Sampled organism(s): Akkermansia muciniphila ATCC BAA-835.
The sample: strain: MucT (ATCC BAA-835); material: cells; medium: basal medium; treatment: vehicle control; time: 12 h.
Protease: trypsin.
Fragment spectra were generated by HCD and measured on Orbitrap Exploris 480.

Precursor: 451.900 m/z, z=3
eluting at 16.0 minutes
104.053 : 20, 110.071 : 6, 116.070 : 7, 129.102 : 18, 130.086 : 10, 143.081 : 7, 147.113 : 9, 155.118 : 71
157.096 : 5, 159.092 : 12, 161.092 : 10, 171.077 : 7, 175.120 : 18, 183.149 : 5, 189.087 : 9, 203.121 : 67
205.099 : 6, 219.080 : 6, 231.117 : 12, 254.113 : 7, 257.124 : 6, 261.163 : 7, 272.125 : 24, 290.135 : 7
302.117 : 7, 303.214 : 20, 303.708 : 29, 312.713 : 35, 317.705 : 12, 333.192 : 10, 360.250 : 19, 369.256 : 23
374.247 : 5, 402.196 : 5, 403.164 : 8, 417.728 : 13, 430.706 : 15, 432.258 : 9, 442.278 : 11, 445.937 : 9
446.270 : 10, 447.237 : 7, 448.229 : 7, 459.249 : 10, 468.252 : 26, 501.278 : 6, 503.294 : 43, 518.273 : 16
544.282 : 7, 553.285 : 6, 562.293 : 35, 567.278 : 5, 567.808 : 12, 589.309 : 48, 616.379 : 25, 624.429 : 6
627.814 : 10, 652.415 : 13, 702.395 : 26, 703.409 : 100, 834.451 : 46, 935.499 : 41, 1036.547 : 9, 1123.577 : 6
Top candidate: VMSTTMSIAEKR, probability 99%
Molecular formula: C55H100N16O19S2 | Source protein: Type II secretion system protein E (Amuc_1586, B2ULL9) | Residues: 218-229 | Organism: Akkermansia muciniphila | Measured neutral mass: 1352.678 Da
Assigned peaks:
m/z 104.053: M immonium
m/z 161.092: internal ST-CO
m/z 171.077: internal ST-H2O
m/z 175.120: y1
m/z 189.087: internal ST
m/z 203.121: a2
m/z 219.080: internal MS
m/z 231.117: b2
m/z 272.125: internal STT-H2O
m/z 290.135: internal STT
m/z 303.214: y2
m/z 417.728: y7 2+
m/z 432.258: y3
m/z 459.249: y8-H2O 2+
m/z 468.252: y8 2+
m/z 503.294: y4
m/z 553.285: y10-H2O 2+
m/z 562.293: y10 2+
m/z 616.379: y5
m/z 627.814: y11 2+
m/z 703.409: y6
m/z 834.451: y7
m/z 935.499: y8
m/z 1036.547: y9
m/z 1123.577: y10